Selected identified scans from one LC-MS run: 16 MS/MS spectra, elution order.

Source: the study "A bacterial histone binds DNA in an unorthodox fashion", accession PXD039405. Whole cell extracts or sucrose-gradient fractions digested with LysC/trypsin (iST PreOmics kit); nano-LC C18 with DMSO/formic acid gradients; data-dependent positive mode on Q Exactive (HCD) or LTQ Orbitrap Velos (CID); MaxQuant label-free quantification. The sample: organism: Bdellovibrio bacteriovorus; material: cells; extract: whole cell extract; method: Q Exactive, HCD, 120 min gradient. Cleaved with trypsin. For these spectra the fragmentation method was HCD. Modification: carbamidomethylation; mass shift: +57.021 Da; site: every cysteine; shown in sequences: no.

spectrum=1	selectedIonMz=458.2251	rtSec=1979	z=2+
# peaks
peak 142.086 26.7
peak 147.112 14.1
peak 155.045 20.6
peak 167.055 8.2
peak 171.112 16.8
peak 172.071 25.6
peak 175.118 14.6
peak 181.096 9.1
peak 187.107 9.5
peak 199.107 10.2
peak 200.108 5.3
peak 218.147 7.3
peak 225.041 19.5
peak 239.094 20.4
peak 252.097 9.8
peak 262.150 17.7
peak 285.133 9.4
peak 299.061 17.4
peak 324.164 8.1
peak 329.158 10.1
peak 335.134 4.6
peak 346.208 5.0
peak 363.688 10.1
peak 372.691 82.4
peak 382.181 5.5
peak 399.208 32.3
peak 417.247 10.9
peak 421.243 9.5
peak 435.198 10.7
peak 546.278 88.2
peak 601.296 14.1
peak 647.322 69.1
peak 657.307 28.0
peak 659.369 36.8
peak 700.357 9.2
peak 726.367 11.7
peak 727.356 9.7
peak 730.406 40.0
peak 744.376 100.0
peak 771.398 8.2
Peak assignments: 744.376 y6, 546.278 y4, 372.691 y6++, 647.322 y5, 399.208 y3, 172.071 b2, 155.045 b2-NH3, 262.150 y2, 171.112 internal PT-CO, 175.118 y1, 726.367 y6-H2O, 199.107 internal PT, 363.688 y6-H2O++, 252.097 b3-NH3, 727.356 y6-NH3, 285.133 internal FH, 181.096 internal PT-H2O, 324.164 y5++, 382.181 y3-NH3
Best hit: GNPTFHSR
How sure: almost certain, 99%
Other candidates: -

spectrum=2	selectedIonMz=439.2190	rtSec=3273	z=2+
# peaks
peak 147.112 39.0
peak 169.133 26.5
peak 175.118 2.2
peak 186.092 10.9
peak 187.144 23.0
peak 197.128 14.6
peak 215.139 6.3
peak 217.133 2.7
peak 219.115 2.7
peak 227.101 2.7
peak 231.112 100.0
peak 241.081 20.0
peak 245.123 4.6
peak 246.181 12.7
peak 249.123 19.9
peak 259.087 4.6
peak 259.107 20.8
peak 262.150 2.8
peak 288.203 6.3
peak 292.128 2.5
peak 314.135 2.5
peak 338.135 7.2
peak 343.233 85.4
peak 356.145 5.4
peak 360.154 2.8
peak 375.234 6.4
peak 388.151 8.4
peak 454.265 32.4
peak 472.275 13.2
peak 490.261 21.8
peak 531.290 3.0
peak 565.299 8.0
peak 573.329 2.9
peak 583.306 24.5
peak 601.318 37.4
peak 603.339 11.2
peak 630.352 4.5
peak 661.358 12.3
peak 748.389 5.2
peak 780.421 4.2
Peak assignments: 343.233 y3, 147.112 y1, 601.318 y5, 454.265 y4-H2O, 169.133 internal PV-CO, 583.306 y5-H2O, 259.107 b2-H2O, 249.123 a2, 197.128 internal PV, 472.275 y4, 246.181 y2, 388.151 b3-H2O, 338.135 internal EEP-H2O, 356.145 internal EEP, 748.389 y6, 227.101 internal EP
Best hit: EFEEPVK
How sure: almost certain, 99%
Other candidates: -

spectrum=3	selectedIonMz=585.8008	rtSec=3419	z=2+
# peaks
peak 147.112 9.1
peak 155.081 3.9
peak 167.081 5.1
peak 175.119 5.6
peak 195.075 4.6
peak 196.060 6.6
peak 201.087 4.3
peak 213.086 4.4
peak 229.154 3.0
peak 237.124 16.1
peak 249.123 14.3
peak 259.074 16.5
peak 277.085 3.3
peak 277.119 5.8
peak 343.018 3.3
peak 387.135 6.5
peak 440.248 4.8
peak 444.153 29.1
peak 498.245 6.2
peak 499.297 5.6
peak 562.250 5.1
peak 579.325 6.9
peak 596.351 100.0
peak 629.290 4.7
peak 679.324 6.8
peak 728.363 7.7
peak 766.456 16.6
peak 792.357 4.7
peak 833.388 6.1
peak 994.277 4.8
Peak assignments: 596.351 y5, 444.153 b4-H2O, 766.456 y7, 259.074 b2-H2O, 579.325 y5-NH3, 387.135 b3-H2O, 175.119 y1, 499.297 y4, 213.086 b2-CH4SO, 277.085 b2
Best hit: EM[+15.9949]QGLPPVQR
How sure: almost certain, 99%
Other candidates: -

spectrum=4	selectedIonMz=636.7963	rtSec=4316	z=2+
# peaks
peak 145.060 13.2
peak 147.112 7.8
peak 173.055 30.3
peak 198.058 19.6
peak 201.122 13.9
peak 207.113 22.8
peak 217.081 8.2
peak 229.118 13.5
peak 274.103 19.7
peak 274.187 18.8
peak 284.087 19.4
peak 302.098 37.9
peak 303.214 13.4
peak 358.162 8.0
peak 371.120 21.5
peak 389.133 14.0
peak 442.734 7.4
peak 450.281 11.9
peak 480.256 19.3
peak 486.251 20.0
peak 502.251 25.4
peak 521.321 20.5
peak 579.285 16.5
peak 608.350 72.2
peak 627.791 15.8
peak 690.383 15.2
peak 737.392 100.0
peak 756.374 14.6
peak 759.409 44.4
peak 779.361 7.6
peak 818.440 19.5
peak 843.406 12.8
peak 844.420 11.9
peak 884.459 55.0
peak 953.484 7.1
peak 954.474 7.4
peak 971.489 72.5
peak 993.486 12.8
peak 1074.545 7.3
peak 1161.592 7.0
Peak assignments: 737.392 y6, 971.489 y8, 608.350 y5, 884.459 y7, 302.098 b3, 173.055 b2, 371.120 b4-H2O, 521.321 y4, 486.251 y8++, 274.103 a3, 284.087 b3-H2O, 579.285 y10++, 627.791 p-H2O++, 389.133 b4, 303.214 y2, 145.060 a2, 450.281 y3, 217.081 internal ES, 147.112 y1, 442.734 y7++, 954.474 y8-NH3, 953.484 y8-H2O
Best hit: DGESFESAFRK
How sure: almost certain, 99%
Other candidates: -

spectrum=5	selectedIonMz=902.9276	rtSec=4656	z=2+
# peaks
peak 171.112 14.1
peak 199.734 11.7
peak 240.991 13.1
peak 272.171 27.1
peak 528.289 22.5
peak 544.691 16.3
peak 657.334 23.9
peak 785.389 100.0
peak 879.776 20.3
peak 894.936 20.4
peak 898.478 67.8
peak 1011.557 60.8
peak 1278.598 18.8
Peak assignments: 785.389 y6, 898.478 y7, 1011.557 y8, 272.171 y2, 657.334 y5, 528.289 y4
Best hit: FSDSDNQLIQEQQPR
How sure: highly likely, 90%
Other candidates: -

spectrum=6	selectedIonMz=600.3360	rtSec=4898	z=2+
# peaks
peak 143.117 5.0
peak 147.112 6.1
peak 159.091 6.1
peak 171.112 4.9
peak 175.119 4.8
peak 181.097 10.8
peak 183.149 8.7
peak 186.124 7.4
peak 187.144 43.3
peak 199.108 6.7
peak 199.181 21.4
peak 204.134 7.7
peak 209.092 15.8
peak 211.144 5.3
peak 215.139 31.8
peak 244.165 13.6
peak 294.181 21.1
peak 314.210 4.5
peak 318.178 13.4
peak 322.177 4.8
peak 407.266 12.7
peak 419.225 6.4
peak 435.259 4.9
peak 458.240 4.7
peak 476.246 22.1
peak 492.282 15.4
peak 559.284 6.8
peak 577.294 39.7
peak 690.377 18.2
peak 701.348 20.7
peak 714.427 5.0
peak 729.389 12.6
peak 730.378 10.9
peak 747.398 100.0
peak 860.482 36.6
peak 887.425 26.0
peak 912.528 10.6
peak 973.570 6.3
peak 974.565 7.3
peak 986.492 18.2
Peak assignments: 747.398 y8, 577.294 y6, 860.482 y9, 476.246 y5, 690.377 y7, 209.092 b2-H2O, 492.282 b5-H2O, 318.178 y3, 729.389 y8-H2O, 730.378 y8-NH3, 183.149 internal PI-CO, 204.134 y2, 186.124 y2-H2O, 974.565 y10 isotope, 559.284 y6-H2O, 199.108 a2, 419.225 y4, 973.570 y10, 147.112 y1, 211.144 internal PI, 143.117 internal IG-CO, 171.112 internal IG, 435.259 b4-H2O, 322.177 b3-H2O, 458.240 y5-H2O
Best hit: EPIIGLTGTNGK
How sure: almost certain, 99%
Other candidates: -
Apparently also in the isolation window: TLVWAQEEPK [z=2] - 215.139 b2, 244.165 y2, 314.210 b3, 701.348 y6, 887.425 y7, 986.492 y8

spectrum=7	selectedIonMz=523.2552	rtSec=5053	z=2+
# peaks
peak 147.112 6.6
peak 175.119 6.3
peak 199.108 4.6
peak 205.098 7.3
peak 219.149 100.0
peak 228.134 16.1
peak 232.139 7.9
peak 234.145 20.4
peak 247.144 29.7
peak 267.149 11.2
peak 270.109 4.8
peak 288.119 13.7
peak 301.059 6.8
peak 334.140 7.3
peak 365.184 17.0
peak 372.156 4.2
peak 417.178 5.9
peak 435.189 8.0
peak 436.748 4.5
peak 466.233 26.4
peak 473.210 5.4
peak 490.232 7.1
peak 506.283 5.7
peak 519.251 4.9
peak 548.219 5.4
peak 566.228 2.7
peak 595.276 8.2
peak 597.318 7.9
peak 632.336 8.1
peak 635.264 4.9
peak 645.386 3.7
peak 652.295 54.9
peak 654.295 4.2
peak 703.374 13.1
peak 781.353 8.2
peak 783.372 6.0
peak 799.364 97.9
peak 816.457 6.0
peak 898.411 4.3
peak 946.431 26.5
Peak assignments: 219.149 a2, 799.364 y7, 652.295 y6, 247.144 b2, 946.431 y8, 466.233 y4, 234.145 y2, 365.184 y3, 288.119 internal GET, 781.353 y7-H2O, 595.276 y5, 435.189 internal FGET, 205.098 internal FG, 334.140 internal FGE, 147.112 y1, 635.264 y6-NH3, 270.109 internal GET-H2O
Best hit: VFFGETMSK
How sure: almost certain, 99%
Other candidates: -

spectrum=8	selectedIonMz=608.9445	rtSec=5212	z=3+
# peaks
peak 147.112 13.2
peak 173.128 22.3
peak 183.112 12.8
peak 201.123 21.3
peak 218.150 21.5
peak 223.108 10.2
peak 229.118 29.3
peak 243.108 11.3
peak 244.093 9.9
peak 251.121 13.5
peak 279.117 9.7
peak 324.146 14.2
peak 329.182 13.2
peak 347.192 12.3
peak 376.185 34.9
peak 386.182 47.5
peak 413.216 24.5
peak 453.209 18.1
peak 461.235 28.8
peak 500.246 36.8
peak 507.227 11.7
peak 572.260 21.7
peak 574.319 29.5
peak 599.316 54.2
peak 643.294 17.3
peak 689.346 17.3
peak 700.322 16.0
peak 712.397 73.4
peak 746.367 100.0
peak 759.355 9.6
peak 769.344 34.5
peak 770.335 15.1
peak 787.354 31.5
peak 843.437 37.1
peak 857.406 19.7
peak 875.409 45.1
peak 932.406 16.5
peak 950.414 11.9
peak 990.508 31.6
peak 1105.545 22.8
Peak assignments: 746.367 y7, 386.182 b3, 875.409 y8, 769.344 b7-H2O, 787.354 b7, 574.319 y5, 229.118 internal DL, 461.235 y4, 572.260 b4, 218.150 y2, 201.123 y2-NH3, 857.406 y8-H2O, 643.294 b5, 689.346 y6, 932.406 b8-H2O, 700.322 b6, 324.146 internal HW, 329.182 y3-H2O, 147.112 y1, 347.192 y3, 950.414 b8, 244.093 internal NE, 759.355 a7
Best hit: TFHWAGSYEGDLNEAK
How sure: almost certain, 99%
Other candidates: -

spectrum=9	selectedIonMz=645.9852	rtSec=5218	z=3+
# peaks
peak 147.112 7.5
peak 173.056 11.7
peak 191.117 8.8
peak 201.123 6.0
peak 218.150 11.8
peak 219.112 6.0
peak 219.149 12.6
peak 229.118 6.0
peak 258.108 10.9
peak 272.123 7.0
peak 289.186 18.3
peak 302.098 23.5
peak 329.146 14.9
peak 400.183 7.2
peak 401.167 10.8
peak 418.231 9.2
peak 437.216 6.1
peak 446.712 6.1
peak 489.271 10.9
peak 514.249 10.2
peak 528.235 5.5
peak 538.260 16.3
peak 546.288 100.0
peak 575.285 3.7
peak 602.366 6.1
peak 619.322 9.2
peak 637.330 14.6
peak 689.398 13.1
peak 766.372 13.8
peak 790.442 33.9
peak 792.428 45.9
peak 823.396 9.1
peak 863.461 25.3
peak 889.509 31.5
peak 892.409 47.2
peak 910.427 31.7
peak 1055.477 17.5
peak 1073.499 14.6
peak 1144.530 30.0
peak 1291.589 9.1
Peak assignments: 546.288 y6, 892.409 b9-H2O, 792.428 y8, 910.427 b9, 1144.530 b11, 863.461 y9, 289.186 y3, 1055.477 b10-H2O, 538.260 b5, 329.146 internal GAEA, 1073.499 b10, 637.330 b6, 766.372 b7, 218.150 y2, 489.271 y5, 258.108 internal GAE, 418.231 y4, 619.322 b6-H2O, 1291.589 b12, 823.396 b8, 147.112 y1, 272.123 internal AEA, 446.712 b9-H2O++, 437.216 b4, 201.123 y2-NH3, 219.112 b4++, 229.118 internal ID, 528.235 b10-H2O++
Best hit: AIDHTVEGSYAFVGAEAAK
How sure: almost certain, 99%
Other candidates: -
Apparently also in the isolation window: GDEVVTSSGILGR [z=2] - 173.056 b2, 302.098 b3, 401.167 b4, 602.366 y6, 689.398 y7, 790.442 y8, 889.509 y9

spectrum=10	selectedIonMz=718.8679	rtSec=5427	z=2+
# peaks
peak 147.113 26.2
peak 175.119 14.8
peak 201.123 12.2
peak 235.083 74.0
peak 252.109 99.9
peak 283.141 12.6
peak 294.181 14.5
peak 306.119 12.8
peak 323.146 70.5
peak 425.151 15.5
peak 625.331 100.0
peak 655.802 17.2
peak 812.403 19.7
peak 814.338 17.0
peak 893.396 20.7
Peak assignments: 625.331 y5, 252.109 b2, 235.083 b2-NH3, 323.146 b3, 147.113 y1, 812.403 b7, 294.181 y2, 306.119 b3-NH3
Best hit: NHAYLNVPAYFK
How sure: highly likely, 90%
Other candidates: -

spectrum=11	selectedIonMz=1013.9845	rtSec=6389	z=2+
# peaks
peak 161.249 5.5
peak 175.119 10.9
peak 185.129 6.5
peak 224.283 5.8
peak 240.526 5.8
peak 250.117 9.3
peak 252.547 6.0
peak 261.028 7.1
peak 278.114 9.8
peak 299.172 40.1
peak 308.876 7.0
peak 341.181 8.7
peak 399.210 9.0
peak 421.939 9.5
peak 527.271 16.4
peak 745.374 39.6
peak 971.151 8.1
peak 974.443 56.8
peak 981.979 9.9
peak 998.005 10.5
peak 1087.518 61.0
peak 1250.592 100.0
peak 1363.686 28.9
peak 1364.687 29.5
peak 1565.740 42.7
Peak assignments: 1250.592 y11, 1087.518 y10, 974.443 y9, 1565.740 y14, 299.172 b3, 745.374 y7, 1364.687 y12 isotope, 1363.686 y12, 527.271 y5, 175.119 y1, 278.114 internal NY, 250.117 internal NY-CO, 399.210 y3, 185.129 b2
Best hit: IANYSDIYINDAFGASHR
How sure: almost certain, 99%
Other candidates: -

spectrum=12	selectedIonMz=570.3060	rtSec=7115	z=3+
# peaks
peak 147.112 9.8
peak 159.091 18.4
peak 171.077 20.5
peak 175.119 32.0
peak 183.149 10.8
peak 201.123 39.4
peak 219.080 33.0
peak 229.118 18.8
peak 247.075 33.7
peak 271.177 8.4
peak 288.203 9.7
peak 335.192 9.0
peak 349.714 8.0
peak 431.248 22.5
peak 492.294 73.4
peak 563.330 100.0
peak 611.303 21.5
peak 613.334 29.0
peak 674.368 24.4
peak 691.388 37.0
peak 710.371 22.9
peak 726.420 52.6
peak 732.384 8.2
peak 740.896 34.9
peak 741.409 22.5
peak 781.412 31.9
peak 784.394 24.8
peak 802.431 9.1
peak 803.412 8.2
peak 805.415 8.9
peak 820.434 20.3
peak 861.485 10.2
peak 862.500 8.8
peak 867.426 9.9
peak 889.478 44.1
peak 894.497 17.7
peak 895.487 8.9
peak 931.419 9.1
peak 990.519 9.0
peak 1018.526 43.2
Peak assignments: 563.330 y5, 492.294 y4, 726.420 b6, 889.478 b7, 1018.526 b8, 201.123 a2, 691.388 y6, 740.896 y12++, 175.119 y1, 613.334 b5, 674.368 y6-NH3, 820.434 y7, 229.118 b2, 861.485 a7, 288.203 y2, 802.431 y7-H2O, 990.519 a8, 805.415 y13++, 271.177 y2-NH3, 732.384 y12-NH3++, 803.412 y7-NH3
Best hit: VELRDLYEQAGFIR
How sure: almost certain, 99%
Other candidates: -
Apparently also in the isolation window: DMIAVFETSK [z=2] - 147.112 y1, 247.075 b2, 335.192 y3, 611.303 y5, 710.371 y6, 781.412 y7, 894.497 y8

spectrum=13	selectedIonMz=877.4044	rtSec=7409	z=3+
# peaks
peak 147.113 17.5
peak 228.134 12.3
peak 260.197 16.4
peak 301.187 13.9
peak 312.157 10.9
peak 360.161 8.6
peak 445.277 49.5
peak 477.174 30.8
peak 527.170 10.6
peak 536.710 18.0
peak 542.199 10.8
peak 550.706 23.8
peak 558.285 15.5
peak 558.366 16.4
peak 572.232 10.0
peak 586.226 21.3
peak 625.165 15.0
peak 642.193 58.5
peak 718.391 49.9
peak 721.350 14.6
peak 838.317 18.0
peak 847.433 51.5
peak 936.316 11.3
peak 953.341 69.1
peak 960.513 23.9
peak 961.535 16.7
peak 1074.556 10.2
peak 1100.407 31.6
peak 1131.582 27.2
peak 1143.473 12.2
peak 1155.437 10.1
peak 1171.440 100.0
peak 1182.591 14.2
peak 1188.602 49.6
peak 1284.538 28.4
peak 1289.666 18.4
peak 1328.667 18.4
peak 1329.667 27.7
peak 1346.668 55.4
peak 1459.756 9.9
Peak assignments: 1171.440 b10, 953.341 b8, 642.193 b5, 1346.668 y13, 847.433 y7, 718.391 y6, 1188.602 y11, 445.277 y4, 1100.407 b9, 477.174 b8++, 1284.538 b11, 1329.667 y13-H2O isotope, 1131.582 y10, 960.513 y8, 550.706 b9++, 586.226 b10++, 1328.667 y13-H2O, 1289.666 y12, 838.317 b7, 147.113 y1, 558.366 y5, 260.197 y2, 625.165 b5-NH3, 228.134 internal NL, 936.316 b8-NH3, 312.157 internal DPV, 542.199 b9-NH3++, 527.170 b4, 1074.556 y9, 1459.756 y14
Best hit: NCDHDPVDFAIGTGGNLECLGQLK
How sure: almost certain, 99%
Other candidates: -

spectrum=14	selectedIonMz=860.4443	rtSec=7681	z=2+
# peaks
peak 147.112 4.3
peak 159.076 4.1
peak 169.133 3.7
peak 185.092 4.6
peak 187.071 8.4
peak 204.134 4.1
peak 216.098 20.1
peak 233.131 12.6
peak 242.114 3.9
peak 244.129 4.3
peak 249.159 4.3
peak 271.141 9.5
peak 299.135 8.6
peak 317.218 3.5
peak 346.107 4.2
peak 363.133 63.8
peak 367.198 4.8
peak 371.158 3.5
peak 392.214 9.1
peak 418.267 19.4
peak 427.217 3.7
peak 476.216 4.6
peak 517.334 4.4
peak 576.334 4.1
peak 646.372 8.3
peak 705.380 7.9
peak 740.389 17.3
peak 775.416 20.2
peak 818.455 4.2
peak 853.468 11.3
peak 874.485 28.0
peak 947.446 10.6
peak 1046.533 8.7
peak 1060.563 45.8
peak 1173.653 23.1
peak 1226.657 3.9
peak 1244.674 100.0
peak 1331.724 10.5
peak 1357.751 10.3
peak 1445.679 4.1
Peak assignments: 1244.674 y11, 1060.563 y9, 874.485 y8, 1173.653 y10, 775.416 y7, 418.267 y4, 1331.724 y12, 187.071 b2, 646.372 y6, 517.334 y5, 147.112 y1, 159.076 a2, 1226.657 y11-H2O, 371.158 b4-H2O, 317.218 y3
Best hit: GETTSALWVEEVTGLK
How sure: almost certain, 99%
Other candidates: -

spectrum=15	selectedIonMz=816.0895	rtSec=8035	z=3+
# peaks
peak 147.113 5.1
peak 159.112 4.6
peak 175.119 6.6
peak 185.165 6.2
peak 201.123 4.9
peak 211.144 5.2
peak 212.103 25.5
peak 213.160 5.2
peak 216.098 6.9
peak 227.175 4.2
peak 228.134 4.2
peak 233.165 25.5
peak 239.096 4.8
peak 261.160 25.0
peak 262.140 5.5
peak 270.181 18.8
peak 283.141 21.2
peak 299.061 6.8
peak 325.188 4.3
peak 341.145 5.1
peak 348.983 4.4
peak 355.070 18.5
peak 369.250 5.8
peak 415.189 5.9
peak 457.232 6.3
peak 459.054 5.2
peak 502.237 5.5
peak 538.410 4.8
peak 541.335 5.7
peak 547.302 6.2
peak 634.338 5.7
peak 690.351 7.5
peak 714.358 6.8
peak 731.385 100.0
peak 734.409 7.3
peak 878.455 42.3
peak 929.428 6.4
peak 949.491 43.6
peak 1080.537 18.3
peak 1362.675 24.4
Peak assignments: 731.385 y6, 949.491 y8, 878.455 y7, 212.103 internal PN, 1362.675 y12, 283.141 internal APN, 270.181 b3, 1080.537 y9, 714.358 y6-NH3, 175.119 y1, 457.232 internal IVDE, 185.165 internal VI-CO, 547.302 y4, 369.250 b4, 634.338 y5, 213.160 internal VI
Best hit: GVIVDELVSTAPNAMAFPSMQIR
How sure: highly likely, 90%
Other candidates: -

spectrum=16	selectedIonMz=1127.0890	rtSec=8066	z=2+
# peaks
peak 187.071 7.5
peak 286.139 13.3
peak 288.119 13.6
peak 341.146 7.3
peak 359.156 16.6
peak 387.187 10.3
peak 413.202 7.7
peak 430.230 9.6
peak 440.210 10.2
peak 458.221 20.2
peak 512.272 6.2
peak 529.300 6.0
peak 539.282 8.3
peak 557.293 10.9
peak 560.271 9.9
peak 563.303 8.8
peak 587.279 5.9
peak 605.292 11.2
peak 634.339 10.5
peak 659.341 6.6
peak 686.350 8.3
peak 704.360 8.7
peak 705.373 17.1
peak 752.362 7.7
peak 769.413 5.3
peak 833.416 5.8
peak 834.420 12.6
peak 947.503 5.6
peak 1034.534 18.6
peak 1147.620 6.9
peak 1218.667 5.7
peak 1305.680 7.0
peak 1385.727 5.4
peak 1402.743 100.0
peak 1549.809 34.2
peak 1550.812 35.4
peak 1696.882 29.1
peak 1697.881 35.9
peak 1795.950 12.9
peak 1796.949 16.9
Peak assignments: 1402.743 y14, 1697.881 y16 isotope, 1550.812 y15 isotope, 1549.809 y15, 1696.882 y16, 458.221 b5, 1034.534 y10, 705.373 y7, 1796.949 y17 isotope, 359.156 b4, 288.119 internal TGE, 286.139 internal GEV, 1795.950 y17, 834.420 y8, 557.293 b6, 634.339 y6, 387.187 internal TGEV, 440.210 b5-H2O, 430.230 a5, 563.303 y5, 704.360 b7, 686.350 b7-H2O, 539.282 b6-H2O, 187.071 internal GE, 341.146 b4-H2O, 1305.680 y13, 1147.620 y11, 529.300 a6, 833.416 b8-H2O, 1218.667 y12, 947.503 y9
Best hit: ATGEVVFFPSAISLEAASESLK
How sure: almost certain, 99%
Other candidates: -